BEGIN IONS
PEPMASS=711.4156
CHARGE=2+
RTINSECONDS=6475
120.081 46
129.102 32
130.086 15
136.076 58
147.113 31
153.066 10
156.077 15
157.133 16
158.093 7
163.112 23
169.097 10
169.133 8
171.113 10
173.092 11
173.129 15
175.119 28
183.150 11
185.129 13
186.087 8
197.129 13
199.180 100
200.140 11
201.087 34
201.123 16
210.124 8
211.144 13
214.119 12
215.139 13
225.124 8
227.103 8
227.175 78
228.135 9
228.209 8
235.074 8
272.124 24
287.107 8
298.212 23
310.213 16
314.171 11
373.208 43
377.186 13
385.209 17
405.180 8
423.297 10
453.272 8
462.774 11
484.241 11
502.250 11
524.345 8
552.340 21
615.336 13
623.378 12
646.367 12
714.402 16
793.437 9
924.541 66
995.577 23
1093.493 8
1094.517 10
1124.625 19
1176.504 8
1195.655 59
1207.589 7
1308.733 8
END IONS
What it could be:
1. LLAEAPLVLEPEK: firm
Modified residues: none
Error: -0.8 ppm
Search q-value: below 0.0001
Source protein: Adhesion G protein-coupled receptor E2 (ADGRE2, Q9UHX3)
Taxon: Homo sapiens
Neutral mass: 1420.817 Da
Order not fixed by the main ion series: P6-L7, P11-E12
Annotation:
ion	m/z
y1	147.113
y3	373.208
y4	502.250
y5	615.336
y6	714.402
y8	924.541
y8^2	462.774
y9	995.577
y10	1124.625
y11	1195.655
y12	1308.733
b2	227.175
b3	298.212
y1-18	129.102
y1-17	130.086
y4-18	484.241
y12-17^2	646.367
a2	199.180
int. LA-28	157.133
int. AP	169.097
int. AE-28	173.092
int. PL-28	183.150
int. LA	185.129
int. AE	201.087
int. PL	211.144
int. EP	227.103
int. AEA	272.124
int. PLV	310.213
int. LAE	314.171
int. LAEA	385.209
int. PLVL	423.297
int. PLVLE	552.340

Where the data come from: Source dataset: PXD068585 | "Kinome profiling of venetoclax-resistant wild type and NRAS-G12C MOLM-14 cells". The biological material was derived from Homo sapiens. Recorded for this sample: strain: MOLM-14; material: cells; genotype: NRAS G12C; extract: multiplexed kinase inhibitor bead enrichment. Digestion protease: trypsin. Instrument and fragmentation method: Q Exactive HF, HCD.